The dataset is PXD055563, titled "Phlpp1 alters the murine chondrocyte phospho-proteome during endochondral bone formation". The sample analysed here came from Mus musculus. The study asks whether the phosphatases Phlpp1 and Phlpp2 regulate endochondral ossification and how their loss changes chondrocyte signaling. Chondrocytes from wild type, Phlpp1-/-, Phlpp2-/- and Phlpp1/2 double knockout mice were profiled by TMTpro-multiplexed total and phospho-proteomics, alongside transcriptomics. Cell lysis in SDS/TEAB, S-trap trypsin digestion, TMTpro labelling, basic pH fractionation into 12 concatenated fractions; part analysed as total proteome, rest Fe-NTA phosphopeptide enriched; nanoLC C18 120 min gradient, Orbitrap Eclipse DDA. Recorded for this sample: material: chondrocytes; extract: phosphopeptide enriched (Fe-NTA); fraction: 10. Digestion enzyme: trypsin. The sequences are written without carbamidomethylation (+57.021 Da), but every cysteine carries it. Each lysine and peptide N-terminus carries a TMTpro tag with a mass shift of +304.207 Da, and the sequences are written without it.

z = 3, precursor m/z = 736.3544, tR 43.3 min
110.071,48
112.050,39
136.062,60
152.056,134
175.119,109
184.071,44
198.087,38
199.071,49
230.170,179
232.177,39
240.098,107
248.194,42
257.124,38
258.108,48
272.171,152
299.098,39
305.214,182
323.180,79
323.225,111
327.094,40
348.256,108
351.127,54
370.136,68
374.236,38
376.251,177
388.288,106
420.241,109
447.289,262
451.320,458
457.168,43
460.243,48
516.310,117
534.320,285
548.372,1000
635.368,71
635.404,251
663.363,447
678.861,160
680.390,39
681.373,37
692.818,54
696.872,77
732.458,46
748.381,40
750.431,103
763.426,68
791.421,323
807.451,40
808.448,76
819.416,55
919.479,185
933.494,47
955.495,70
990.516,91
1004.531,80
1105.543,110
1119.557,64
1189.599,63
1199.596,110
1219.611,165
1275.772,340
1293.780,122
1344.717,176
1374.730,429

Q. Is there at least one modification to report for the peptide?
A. Yes, this peptide carries phosphorylation on S10.

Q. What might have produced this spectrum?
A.
1) AASEQQADAS(+79.97)GGDSPK [confident, 99%]

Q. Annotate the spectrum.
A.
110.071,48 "?"
112.050,39 "?"
136.062,60 "?"
152.056,134 "?"
175.119,109 "?"
184.071,44 "?"
198.087,38 "?"
199.071,49 "?"
230.170,179 "?"
232.177,39 "?"
240.098,107 "internal-EQ-H2O"
248.194,42 "?"
257.124,38 "internal-QQ"
258.108,48 "internal-EQ"
272.171,152 "?"
299.098,39 "?"
305.214,182 "whole tag"
323.180,79 "?"
323.225,111 "?"
327.094,40 "?"
348.256,108 "a1"
351.127,54 "?"
370.136,68 "?"
374.236,38 "?"
376.251,177 "b1"
388.288,106 "?"
420.241,109 "?"
447.289,262 "b2"
451.320,458 "y1"
457.168,43 "?"
460.243,48 "?"
516.310,117 "b3-H2O"
534.320,285 "b3"
548.372,1000 "y2"
635.368,71 "a4"
635.404,251 "y3"
663.363,447 "b4"
678.861,160 "?"
680.390,39 "?"
681.373,37 "?"
692.818,54 "?"
696.872,77 "?"
732.458,46 "?"
748.381,40 "?"
750.431,103 "y4"
763.426,68 "a5"
791.421,323 "b5"
807.451,40 "y5"
808.448,76 "?"
819.416,55 "?"
919.479,185 "b6"
933.494,47 "y7-H3PO4"
955.495,70 "?"
990.516,91 "b7"
1004.531,80 "y8-H3PO4"
1105.543,110 "b8"
1119.557,64 "y9-H3PO4"
1189.599,63 "?"
1199.596,110 "?"
1219.611,165 "?"
1275.772,340 "?"
1293.780,122 "?"
1344.717,176 "?"
1374.730,429 "?"

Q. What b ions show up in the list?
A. b1, b2, b3, b4, b5, b6, b7 and b8.

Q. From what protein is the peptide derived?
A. Forkhead box protein K1 (Foxk1, P42128), residues 272 to 287.

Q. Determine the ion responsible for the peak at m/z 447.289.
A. The ion observed at m/z 447.289 is b2. It represents the first 2 residues (AA), charge 1+.

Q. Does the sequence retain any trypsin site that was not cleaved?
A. No.